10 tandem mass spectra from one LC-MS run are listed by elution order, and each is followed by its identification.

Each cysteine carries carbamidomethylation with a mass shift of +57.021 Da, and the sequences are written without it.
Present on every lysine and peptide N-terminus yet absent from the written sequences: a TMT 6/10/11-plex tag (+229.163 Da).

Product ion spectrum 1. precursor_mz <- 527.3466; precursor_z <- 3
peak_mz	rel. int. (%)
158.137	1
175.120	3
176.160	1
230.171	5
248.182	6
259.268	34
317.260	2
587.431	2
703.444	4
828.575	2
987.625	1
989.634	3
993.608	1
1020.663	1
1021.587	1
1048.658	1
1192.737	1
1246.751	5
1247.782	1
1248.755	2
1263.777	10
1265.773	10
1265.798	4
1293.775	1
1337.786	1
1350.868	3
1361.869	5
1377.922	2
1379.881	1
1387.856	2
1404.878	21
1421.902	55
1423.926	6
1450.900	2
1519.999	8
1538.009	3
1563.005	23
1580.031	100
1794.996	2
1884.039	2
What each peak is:
mz,ion
175.12,y1
993.61,y6
587.43,b1
828.58,b3
1048.66,b5
1020.66,a5
1580.03,p
230.17,tag ion
Peptide: KLQGYKR, probability 90%
Molecular formula: C64[13C]12H129N16[15N]3O16 | Share of listed intensity explained: 34% | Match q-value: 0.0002 | Taxon: Bacillus subtilis | Measured neutral mass: 1579.018 Da

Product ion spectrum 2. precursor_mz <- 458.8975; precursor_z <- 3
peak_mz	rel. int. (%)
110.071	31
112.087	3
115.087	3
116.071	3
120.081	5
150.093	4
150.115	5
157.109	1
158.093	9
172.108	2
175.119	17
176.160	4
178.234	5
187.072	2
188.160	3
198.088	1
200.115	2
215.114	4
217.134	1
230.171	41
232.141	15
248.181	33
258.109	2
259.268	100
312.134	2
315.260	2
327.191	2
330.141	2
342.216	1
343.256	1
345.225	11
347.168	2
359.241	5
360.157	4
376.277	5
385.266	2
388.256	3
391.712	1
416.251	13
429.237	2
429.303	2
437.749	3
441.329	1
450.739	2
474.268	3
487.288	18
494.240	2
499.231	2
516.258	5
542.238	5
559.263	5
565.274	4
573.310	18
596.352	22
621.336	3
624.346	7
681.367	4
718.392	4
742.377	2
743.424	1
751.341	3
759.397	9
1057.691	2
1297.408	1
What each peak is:
mz,ion
175.12,y1
232.14,y2
347.17,y3
494.24,y4
565.27,y5
751.34,y7
416.25,b1
487.29,b2
624.35,b3
681.37,b4
157.11,y1-H2O
158.09,y1-NH3
215.11,y2-NH3
330.14,y3-NH3
388.26,a1
596.35,a3
258.11,internal GEA
110.07,H immonium
112.09,R-NH3 immonium
120.08,F immonium
230.17,tag ion
Peptide: WAHGEAFDGR, probability 99%
Molecular formula: C59[13C]4H88N17[15N]O17 | Share of listed intensity explained: 43% | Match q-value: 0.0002 | Taxon: Bacillus subtilis | Measured neutral mass: 1373.671 Da

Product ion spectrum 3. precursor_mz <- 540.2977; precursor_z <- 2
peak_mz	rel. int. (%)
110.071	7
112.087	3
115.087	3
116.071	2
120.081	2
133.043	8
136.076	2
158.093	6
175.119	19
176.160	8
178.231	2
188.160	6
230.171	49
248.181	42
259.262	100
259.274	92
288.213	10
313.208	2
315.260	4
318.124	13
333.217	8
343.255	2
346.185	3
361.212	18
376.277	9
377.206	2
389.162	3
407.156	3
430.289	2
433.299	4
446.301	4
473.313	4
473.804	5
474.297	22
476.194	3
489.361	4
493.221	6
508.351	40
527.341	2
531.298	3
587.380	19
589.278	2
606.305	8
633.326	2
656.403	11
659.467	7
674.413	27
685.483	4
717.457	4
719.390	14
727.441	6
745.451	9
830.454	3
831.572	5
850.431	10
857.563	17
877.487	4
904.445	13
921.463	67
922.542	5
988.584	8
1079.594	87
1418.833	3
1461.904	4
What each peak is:
mz,ion
175.12,y1
493.22,y4
606.31,y5
719.39,y6
361.21,b1
474.30,b2
587.38,b3
674.41,b4
745.45,b5
158.09,y1-NH3
318.12,y2-NH3
389.16,y3-NH3
476.19,y4-NH3
589.28,y5-NH3
656.40,b4-H2O
727.44,b5-H2O
333.22,a1
446.30,a2
717.46,a5
531.30,p-H2O(2+)
1079.59,p
112.09,R-NH3 immonium
133.04,C(cam) immonium
230.17,tag ion
Peptide: MILSACR, probability 99%
Molecular formula: C42[13C]4H83N12[15N]O12S2 | Share of listed intensity explained: 41% | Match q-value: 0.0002 | Taxon: Bacillus subtilis | Measured neutral mass: 1078.581 Da

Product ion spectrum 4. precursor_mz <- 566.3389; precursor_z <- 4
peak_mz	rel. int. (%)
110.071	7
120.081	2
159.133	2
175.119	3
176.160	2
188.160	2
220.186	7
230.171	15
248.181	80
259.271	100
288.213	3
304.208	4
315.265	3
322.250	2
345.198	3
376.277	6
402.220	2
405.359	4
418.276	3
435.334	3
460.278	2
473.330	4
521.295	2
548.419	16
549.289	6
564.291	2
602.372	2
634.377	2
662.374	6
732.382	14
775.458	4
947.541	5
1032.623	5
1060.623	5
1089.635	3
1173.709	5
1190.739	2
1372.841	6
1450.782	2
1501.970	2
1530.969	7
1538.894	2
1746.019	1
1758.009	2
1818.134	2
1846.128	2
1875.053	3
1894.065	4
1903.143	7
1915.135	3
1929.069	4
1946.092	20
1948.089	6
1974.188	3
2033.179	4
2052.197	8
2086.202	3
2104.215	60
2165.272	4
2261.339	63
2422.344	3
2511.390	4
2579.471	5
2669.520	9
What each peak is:
mz,ion
175.12,y1
564.29,y6
732.38,y8
1089.64,y9
947.54,b4
1060.62,b5
1173.71,b6
1530.97,b7
1846.13,b10
1903.14,b11
1974.19,b12
1818.13,a10
120.08,F immonium
230.17,tag ion
Peptide: EKACILKPAFGAGGR, probability 90%
Molecular formula: C93[13C]12H175N24[15N]3O25S | Share of listed intensity explained: 13% | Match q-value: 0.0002 | Taxon: Bacillus subtilis | Measured neutral mass: 2261.326 Da

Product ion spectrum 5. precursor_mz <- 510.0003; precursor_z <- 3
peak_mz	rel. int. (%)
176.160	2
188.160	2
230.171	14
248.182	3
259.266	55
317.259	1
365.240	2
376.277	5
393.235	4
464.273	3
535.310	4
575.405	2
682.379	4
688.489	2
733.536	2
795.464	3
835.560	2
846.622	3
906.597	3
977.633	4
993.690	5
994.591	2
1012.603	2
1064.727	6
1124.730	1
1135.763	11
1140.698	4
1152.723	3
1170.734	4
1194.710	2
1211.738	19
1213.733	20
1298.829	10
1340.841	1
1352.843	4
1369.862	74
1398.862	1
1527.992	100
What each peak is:
mz,ion
376.28,y1
733.54,y2
846.62,y3
993.69,y4
1064.73,y5
1135.76,y6
393.24,b1
464.27,b2
535.31,b3
682.38,b4
795.46,b5
1152.72,b6
365.24,a1
1124.73,a6
1527.99,p
230.17,tag ion
Peptide: YAAFLKK, probability 90%
Molecular formula: C66[13C]12H125N12[15N]3O15 | Share of listed intensity explained: 44% | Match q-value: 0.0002 | Measured neutral mass: 1526.979 Da

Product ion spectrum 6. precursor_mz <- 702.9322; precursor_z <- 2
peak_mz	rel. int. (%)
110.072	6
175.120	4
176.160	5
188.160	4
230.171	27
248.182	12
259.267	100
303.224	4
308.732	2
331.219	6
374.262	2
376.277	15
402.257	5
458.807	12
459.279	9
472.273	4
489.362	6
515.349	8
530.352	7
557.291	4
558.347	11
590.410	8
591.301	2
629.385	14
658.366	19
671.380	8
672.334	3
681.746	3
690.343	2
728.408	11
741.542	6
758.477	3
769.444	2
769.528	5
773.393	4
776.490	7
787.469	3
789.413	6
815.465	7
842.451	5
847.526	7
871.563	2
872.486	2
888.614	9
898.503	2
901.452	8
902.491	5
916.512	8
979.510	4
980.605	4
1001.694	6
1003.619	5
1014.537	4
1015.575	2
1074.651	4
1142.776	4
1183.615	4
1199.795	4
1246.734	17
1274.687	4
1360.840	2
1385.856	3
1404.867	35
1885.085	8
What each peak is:
mz,ion
376.28,y1
489.36,y2
590.41,y3
776.49,y4
847.53,y5
1003.62,y7
1074.65,y8
331.22,b1
402.26,b2
459.28,b3
558.35,b4
629.39,b5
815.47,b6
916.51,b7
758.48,y4-H2O
898.50,b7-H2O
303.22,a1
374.26,a2
530.35,a4
787.47,a6
1404.87,p
230.17,tag ion
Peptide: TAGVAWTIK, probability 99%
Molecular formula: C60[13C]8H111N13[15N]2O16 | Share of listed intensity explained: 37% | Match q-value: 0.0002 | Taxon: Bacillus subtilis | Measured neutral mass: 1403.850 Da

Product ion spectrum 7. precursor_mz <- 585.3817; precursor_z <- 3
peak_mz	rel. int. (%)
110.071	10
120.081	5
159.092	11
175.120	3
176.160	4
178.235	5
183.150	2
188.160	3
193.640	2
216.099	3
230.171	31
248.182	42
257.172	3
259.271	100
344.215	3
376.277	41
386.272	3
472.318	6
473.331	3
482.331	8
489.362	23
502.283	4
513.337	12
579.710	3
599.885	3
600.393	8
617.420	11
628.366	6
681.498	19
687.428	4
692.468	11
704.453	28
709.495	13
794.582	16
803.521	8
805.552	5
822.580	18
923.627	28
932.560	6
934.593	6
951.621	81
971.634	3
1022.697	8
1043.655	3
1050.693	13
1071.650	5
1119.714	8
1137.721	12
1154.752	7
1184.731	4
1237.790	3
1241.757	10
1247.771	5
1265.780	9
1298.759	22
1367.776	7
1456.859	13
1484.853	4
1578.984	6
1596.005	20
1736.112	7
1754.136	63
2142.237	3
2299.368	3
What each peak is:
mz,ion
376.28,y1
489.36,y2
617.42,y3
704.45,y4
803.52,y5
932.56,y6
386.27,b1
193.64,b1(2+)
709.50,b4
822.58,b5
951.62,b6
1050.69,b7
1137.72,b8
1265.78,b9
600.39,y3-NH3
687.43,y4-NH3
344.22,y4-NH3(2+)
482.33,b2-NH3
692.47,b4-NH3
805.55,b5-NH3
934.59,b6-NH3
1119.71,b8-H2O
1247.77,b9-H2O
681.50,a4
794.58,a5
923.63,a6
1022.70,a7
1237.79,a9
579.71,p-NH3(3+)
1754.14,p
230.17,tag ion
Peptide: RLPLLEVSQLK, probability 99%
Molecular formula: C75[13C]8H146N18[15N]2O20 | Share of listed intensity explained: 59% | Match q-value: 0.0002 | Taxon: Bacillus subtilis | Measured neutral mass: 1753.123 Da

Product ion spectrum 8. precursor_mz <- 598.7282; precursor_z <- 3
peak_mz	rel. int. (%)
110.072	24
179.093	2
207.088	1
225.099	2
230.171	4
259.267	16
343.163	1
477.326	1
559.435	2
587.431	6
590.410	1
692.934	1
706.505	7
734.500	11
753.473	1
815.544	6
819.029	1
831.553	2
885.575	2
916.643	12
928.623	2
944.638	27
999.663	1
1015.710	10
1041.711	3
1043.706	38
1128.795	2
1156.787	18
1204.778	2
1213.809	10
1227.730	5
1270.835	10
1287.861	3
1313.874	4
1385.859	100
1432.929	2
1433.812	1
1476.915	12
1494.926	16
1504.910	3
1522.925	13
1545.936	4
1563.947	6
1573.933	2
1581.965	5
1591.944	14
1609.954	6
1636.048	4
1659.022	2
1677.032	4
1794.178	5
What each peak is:
mz,ion
477.33,y2
590.41,y3
753.47,y4
815.54,b3
928.62,b4
1041.71,b5
1204.78,b6
1794.18,p
230.17,tag ion
Peptide: IKDLLYLTK, probability 90%
Molecular formula: C77[13C]12H151N14[15N]3O20 | Share of listed intensity explained: 6% | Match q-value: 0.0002 | Taxon: Bacillus subtilis | Measured neutral mass: 1793.163 Da

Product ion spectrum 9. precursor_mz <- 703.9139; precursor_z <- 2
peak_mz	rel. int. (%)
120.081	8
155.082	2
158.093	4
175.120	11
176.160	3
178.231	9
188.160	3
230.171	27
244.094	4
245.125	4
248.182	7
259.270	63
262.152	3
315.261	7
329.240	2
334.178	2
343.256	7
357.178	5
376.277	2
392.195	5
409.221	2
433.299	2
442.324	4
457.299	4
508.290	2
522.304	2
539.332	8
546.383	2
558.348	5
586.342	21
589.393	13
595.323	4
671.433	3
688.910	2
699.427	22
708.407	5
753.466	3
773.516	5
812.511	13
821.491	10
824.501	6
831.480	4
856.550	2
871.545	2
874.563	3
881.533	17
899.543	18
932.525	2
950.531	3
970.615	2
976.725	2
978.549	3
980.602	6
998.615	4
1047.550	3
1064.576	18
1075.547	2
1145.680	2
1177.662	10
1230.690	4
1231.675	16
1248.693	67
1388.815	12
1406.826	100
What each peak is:
mz,ion
175.12,y1
262.15,y2
409.22,y3
508.29,y4
595.32,y5
708.41,y6
821.49,y7
950.53,y8
1064.58,y9
343.26,b1
457.30,b2
586.34,b3
699.43,b4
812.51,b5
899.54,b6
998.62,b7
1145.68,b8
158.09,y1-NH3
245.13,y2-NH3
392.20,y3-NH3
932.53,y8-H2O
1047.55,y9-NH3
881.53,b6-H2O
980.60,b7-H2O
315.26,a1
558.35,a3
671.43,a4
871.55,a6
970.62,a7
1406.83,p
334.18,internal SVF
357.18,internal NEL
120.08,F immonium
230.17,tag ion
Peptide: LNELLSVFSR, probability 99%
Molecular formula: C61[13C]4H108N15[15N]O18 | Share of listed intensity explained: 57% | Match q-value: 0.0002 | Taxon: Bacillus subtilis | Measured neutral mass: 1405.813 Da
Further peaks fit a co-eluting peptide: VLFIATANNLATIPGPLR (3+, m/z 704.09): b2 442.32, y5 539.33, b3 589.39, y7 753.47, b5 773.52, y8 824.50, b6 874.56

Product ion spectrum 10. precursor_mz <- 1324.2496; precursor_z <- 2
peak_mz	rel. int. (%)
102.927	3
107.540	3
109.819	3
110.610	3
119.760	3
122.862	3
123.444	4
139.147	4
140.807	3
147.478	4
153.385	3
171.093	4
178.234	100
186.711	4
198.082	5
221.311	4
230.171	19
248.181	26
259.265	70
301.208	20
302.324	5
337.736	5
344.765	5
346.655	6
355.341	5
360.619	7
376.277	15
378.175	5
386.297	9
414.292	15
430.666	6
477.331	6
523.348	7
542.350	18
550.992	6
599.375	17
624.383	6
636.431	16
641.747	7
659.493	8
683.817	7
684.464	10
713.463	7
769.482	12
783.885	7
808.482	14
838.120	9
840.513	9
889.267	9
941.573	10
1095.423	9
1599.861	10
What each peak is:
mz,ion
376.28,y1
523.35,y2
636.43,y3
808.48,y5
301.21,b1
414.29,b2
542.35,b3
599.38,b4
769.48,b6
840.51,b7
386.30,a2
230.17,tag ion
Peptide: ALQGIGAAGTGPIAM[+15.9949]ALTGDLFK, probability 90%
Molecular formula: C113[13C]8H201N27[15N]2O34S | Share of listed intensity explained: 30% | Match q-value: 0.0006 | Taxon: Bacillus subtilis | Measured neutral mass: 2646.485 Da

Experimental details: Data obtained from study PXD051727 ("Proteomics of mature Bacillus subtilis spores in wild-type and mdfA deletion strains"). The sample originates from Bacillus subtilis PY79. Sample conditions: strain: PY79; material: mature spores; extract: high pH reversed-phase peptide fraction; fraction: 8. The digestion used trypsin. The mass spectrometer used for acquisition was Orbitrap Fusion.